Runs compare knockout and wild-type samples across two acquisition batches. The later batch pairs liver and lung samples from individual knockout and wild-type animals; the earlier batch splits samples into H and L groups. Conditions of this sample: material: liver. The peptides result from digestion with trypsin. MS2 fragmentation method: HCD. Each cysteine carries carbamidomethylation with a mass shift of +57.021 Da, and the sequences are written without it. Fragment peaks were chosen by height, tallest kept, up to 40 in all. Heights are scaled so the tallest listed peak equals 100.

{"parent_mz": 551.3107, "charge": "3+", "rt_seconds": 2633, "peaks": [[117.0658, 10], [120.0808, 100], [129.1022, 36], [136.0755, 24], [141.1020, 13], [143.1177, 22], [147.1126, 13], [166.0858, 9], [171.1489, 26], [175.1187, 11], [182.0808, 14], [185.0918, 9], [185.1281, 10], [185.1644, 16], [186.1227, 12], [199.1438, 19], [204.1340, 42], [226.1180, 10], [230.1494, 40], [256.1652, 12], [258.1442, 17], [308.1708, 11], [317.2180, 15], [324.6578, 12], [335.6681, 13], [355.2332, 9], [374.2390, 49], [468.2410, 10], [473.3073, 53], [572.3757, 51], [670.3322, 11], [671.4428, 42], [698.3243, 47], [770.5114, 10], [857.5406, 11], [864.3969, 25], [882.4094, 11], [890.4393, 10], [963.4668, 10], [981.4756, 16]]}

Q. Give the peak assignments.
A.
ion	m/z
imm F	120.0808
y5	473.3073
y6	572.3757
y4	374.2390
b6	698.3243
y2	204.1340
y7	671.4428
y1-H2O	129.1022
internal-VV-CO	171.1489
b8-H2O	864.3969
a2	143.1177
internal-VV	199.1438
b9	981.4756
y3	317.2180
y1	147.1126
internal-VVG	256.1652
y2-H2O	186.1227
b3	308.1708
b8	882.4094
a6	670.3322
y9	857.5406
b9-H2O	963.4668
y8	770.5114
internal-VVVG	355.2332
internal-PS	185.0918

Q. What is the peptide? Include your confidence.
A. GLHQDFPSVVVVGLGK - 0.99

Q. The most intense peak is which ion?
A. m/z 120.0808, ion imm F, the immonium ion of phenylalanine.

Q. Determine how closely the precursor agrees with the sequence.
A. The calculated value is m/z 551.3104, and the resulting error is +0.6 ppm.

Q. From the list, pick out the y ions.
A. y1, y2, y3, y4, y5, y6, y7, y8 and y9.